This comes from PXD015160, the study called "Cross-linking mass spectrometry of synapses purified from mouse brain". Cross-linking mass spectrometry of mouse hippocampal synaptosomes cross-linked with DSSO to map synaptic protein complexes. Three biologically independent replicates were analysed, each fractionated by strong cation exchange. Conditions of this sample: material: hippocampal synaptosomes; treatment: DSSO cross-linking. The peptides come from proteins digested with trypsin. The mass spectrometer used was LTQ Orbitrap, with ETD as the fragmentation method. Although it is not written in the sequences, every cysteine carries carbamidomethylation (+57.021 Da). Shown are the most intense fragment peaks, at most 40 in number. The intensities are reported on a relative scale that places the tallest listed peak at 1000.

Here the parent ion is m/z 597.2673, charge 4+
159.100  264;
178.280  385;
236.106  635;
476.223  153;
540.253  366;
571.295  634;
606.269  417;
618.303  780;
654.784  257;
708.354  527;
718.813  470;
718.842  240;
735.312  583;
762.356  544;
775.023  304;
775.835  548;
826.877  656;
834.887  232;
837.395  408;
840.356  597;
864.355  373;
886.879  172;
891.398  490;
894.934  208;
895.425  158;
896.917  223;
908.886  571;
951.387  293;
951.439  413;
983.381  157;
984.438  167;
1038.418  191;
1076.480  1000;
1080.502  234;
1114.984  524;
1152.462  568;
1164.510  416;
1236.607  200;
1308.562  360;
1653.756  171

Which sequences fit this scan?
{"M[Oxidation]ASPWEESSNRQNEHEVSPR": "99%"}

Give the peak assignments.
z1 159.100 | c2 236.106 | z8++ 476.223 | z9++ 540.253 | z5 571.295 | c5 606.269 | z10++ 618.303 | c11++ 654.784 | z6 708.354 | c12++ 718.813 | z12++ 718.842 | c6 735.312 | z13++ 762.356 | c13++ 775.835 | z14++ 826.877 | z7 837.395 | c14++ 840.356 | c7 864.355 | z15++ 891.398 | c15++ 908.886 | c8 951.387 | z8 951.439 | z16++ 984.438 | c9 1038.418 | z18++ 1076.480 | z9+H 1080.502 | c19++ 1114.984 | c10 1152.462 | z10+H 1236.607 | c11 1308.562 | z14+H 1653.756

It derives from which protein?
Palmdelphin (Palmd, Q9JHU2), residues 347 to 366.

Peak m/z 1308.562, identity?
The signal at m/z 1308.562 corresponds to c11, namely the first 11 residues (MASPWEESSNR), charge 1+.

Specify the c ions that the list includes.
c2, c5, c6, c7, c8, c9, c10, c11, c12, c13, c14, c15 and c19.